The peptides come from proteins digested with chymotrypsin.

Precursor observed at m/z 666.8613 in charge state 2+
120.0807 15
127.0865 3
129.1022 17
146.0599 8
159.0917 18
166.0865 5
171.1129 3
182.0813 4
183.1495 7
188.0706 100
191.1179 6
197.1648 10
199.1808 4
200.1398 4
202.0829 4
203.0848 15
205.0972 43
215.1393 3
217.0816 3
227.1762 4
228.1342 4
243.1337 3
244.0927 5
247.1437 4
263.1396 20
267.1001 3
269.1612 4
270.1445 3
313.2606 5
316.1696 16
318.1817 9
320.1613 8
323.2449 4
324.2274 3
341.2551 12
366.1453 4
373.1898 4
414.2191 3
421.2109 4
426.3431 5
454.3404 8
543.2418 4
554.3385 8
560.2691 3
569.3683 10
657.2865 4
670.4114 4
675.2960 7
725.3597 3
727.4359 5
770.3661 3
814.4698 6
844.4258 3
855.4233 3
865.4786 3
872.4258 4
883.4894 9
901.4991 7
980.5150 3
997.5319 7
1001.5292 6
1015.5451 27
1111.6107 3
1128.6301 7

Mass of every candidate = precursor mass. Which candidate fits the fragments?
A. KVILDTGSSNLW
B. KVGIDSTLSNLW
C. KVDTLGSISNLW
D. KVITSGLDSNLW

KVILDTGSSNLW, candidate A. Matching b and y ions: 11 for A, 6 for B, 6 for C and 7 for D.

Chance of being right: 99%
Interpreted peaks: 205.0972 (y1 +W), 318.1817 (y2 +L), 341.2551 (b3 +KVI), 454.3404 (b4 +L), 569.3683 (b5 +D), 670.4114 (b6 +T), 727.4359 (b7 +G), 814.4698 (b8 +S), 901.4991 (b9 +S), 1015.5451 (b10 +N), 1128.6301 (b11 +L), 323.2449 (b3-H2O), 324.2274 (b3-NH3), 883.4894 (b9-H2O), 997.5319 (b10-H2O), 1111.6107 (b11-NH3), 313.2606 (a3), 426.3431 (a4), 159.0917 (imm(W))